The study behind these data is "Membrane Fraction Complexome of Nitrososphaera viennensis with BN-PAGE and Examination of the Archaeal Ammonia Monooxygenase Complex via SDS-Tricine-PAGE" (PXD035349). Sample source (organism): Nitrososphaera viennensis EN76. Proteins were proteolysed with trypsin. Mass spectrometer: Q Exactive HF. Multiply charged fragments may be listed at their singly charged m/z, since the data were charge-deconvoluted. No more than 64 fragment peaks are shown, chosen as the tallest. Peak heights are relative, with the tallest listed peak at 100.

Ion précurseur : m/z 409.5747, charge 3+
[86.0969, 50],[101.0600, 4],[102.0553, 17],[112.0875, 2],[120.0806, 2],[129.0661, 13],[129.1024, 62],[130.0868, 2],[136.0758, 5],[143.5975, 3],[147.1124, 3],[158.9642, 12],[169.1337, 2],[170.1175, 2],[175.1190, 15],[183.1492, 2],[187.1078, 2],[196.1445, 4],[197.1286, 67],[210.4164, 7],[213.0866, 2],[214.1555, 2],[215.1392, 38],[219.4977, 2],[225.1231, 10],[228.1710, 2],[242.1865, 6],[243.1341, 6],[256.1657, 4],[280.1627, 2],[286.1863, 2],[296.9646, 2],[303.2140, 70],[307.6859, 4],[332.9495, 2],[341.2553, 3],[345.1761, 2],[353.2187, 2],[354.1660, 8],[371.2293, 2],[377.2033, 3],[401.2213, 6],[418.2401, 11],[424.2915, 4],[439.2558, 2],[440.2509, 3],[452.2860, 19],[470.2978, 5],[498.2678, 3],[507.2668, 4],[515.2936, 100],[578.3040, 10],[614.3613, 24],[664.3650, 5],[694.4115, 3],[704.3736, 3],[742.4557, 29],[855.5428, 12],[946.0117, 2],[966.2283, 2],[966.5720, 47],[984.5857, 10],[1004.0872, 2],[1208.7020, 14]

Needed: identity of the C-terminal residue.
R, arginine.

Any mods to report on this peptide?
Negative.

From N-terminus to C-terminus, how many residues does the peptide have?
The peptide is 10 residues long.

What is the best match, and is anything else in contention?
EIEIKVPDKR
Conf.: 99%
Alternatives: none found

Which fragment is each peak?
y1 at 175.1190, y2 at 303.2140, y3 at 418.2401, y4 at 515.2936, y5 at 614.3613, y5^2+ at 307.6859, y6 at 742.4557, y7 at 855.5428, y8 at 984.5857, b2 at 243.1341, y2-NH3 at 286.1863, y2-NH3^2+ at 143.5975, y4-NH3 at 498.2678, y8-H2O at 966.5720, b2-H2O at 225.1231, b3-H2O at 354.1660, b6-H2O at 694.4115, a1 at 102.0553, a2 at 215.1392, int. VP-CO at 169.1337, int. VP at 197.1286, int. PD at 213.0866, int. KV at 228.1710, int. IK at 242.1865, int. IKV at 341.2553, int. EIK-H2O at 353.2187, int. EIK at 371.2293, int. KVPD at 440.2509, int. EIKV at 470.2978, imm. L/I at 86.0969, imm. R-NH3 at 112.0875

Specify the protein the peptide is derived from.
AAA family ATPase, CDC48 subfamily protein (cdc48-6, A0A060HU21), residues 339 to 348.

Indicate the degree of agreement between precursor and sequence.
Taking 409.5750 as the calculated m/z, the error equals -0.6 ppm.

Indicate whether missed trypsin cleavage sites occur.
The missed-cleavage count is 2, with no cut after K5 and K9.

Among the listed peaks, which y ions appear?
y1, y2, y3, y4, y5, y6, y7 and y8.